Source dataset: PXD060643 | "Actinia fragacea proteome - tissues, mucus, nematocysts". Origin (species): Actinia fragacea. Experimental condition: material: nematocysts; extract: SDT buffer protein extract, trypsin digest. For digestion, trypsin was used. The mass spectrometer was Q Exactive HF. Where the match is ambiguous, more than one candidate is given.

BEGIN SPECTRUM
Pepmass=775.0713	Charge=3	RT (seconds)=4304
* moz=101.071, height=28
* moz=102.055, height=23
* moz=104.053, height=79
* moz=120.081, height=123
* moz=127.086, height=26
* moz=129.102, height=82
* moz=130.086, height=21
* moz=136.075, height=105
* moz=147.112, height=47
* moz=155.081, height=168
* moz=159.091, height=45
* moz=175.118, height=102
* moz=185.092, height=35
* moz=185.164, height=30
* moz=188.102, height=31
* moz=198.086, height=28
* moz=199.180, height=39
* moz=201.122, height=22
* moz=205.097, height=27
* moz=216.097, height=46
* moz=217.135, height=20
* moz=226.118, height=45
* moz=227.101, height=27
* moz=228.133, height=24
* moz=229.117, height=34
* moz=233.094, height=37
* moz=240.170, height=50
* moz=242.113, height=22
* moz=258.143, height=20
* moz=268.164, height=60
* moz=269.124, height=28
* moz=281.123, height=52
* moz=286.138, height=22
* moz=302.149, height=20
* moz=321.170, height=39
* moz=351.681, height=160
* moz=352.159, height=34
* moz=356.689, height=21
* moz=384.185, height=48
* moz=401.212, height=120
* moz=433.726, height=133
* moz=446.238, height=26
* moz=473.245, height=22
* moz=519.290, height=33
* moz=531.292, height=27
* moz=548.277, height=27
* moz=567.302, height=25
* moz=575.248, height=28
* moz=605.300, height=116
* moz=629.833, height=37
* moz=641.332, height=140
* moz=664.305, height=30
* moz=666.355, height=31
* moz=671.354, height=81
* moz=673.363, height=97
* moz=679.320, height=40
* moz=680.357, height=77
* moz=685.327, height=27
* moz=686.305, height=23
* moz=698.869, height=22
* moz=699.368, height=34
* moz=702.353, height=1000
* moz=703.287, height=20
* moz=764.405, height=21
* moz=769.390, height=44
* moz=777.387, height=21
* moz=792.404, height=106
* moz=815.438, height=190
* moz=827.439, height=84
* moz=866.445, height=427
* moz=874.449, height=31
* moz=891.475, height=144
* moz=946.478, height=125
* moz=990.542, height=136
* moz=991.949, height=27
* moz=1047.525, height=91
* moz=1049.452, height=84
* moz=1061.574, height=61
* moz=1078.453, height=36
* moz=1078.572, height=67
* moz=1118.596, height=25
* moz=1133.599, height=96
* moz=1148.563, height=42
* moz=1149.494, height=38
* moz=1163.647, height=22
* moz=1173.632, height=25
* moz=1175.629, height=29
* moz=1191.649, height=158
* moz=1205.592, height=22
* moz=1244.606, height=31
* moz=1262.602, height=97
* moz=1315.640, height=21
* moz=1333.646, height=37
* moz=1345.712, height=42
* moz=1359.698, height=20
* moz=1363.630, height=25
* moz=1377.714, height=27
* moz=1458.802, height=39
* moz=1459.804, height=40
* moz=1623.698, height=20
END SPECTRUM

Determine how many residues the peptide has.
The peptide has 22 residues.

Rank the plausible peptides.
KTMFGNIVVAGGTTMLPGFPER (prob. 99%)

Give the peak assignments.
{"175.118": "y1", "401.212": "y3", "548.277": "y4", "605.300": "y5", "702.353": "y6", "351.681": "y6++", "815.438": "y7", "946.478": "y8", "1047.525": "y9", "1148.563": "y10", "1205.592": "y11", "1262.602": "y12", "1333.646": "y13", "679.320": "b6", "792.404": "b7", "891.475": "b8", "446.238": "b8++", "990.542": "b9", "1061.574": "b10", "531.292": "b10++", "1118.596": "b11", "1175.629": "b12", "1377.714": "b14", "384.185": "y3-NH3", "685.327": "y6-NH3", "1244.606": "y12-H2O", "1315.640": "y13-H2O", "874.449": "b8-NH3", "629.833": "b13-H2O++", "1359.698": "b14-H2O", "680.357": "b14-H2O++", "764.405": "a7", "769.390": "parent-NH3+++", "127.086": "int. PG-CO", "155.081": "int. PG", "205.097": "int. FG", "227.101": "int. PE", "228.133": "int. NI", "233.094": "int. TM", "268.164": "int. LPG", "302.149": "int. PGF", "102.055": "Imm-E", "104.053": "Imm-M", "120.081": "Imm-F"}
Likely also present: NTDNAWMETLAMNFHDETGK, charge 3, m/z 775.67; its peaks: y1 147.112, b2 216.097, y6 686.305, y9 1078.453, y10 1149.494, y12 1363.630, y14 1623.698